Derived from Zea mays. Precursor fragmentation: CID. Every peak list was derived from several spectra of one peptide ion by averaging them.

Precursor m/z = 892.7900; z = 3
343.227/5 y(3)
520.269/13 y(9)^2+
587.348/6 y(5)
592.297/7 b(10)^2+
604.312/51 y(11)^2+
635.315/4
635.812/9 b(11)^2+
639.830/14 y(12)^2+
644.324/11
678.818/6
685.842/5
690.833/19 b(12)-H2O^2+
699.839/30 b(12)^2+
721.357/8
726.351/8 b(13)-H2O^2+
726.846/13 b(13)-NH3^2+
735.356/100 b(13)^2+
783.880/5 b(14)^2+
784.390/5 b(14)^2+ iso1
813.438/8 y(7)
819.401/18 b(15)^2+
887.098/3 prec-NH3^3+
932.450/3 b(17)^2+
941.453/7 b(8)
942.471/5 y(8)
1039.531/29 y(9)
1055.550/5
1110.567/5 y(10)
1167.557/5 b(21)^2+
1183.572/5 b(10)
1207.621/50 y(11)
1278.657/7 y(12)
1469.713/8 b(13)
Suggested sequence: NPDEKPIFIESQAPAPEPEPFPVK (very likely)
Elemental formula: C124H186N28O38
Monoisotopic mass: 2675.3483 Da
Explained intensity: 92%
Backbone bonds with an ion: 11 of 23
Residues the ladder does not order: N1-F8, I9-E10, P18-E19, P20-F21, P22-K24